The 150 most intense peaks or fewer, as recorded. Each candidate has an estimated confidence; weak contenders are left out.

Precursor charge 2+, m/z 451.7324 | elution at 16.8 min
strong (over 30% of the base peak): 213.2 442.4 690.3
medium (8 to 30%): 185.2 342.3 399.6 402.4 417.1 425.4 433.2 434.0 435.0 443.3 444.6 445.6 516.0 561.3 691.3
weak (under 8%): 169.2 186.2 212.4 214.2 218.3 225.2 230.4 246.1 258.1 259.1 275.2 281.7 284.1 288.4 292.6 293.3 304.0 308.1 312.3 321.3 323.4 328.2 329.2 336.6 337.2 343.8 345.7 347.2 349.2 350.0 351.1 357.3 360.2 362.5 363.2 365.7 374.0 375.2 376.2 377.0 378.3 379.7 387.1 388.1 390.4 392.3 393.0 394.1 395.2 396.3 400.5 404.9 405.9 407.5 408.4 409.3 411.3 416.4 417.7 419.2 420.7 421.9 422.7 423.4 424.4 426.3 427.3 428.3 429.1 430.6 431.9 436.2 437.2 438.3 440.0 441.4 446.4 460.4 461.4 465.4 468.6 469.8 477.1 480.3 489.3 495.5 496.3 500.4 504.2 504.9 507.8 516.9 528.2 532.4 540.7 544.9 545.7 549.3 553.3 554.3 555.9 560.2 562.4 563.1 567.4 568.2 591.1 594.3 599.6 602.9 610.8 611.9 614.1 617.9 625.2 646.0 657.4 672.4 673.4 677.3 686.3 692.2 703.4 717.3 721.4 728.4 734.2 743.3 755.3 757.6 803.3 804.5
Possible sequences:
* VLEGEEAR, confident
Formula: C37H63N11O15
Matched intensity: 43%
Bonds covered: 5 of 7
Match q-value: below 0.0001
Precursor neutral mass: 901.450 Da
Order not fixed by the main ion series: G4-E5, A7-R8
Labelled peaks: a2 = 185.2, b2 = 213.2, y2 = 246.1, b3 = 342.3, y3 = 375.2, y7^2+ = 402.4, parent-H2O^2+ = 442.4, b5 = 528.2, y5 = 561.3, y5 13C = 562.4, y6 = 690.3, y6 13C = 691.3, y7 = 803.3

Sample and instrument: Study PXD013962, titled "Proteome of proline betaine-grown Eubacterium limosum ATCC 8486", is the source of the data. Organism of origin: Eubacterium limosum. Sample conditions: strain: ATCC 8486; material: cells; medium: defined medium with 50 mM proline betaine; treatment: growth substrate proline betaine. The digesting enzyme was trypsin. The experiment used Orbitrap Fusion as its mass spectrometer. Fragment masses are of low resolution, good to about 0.5 m/z.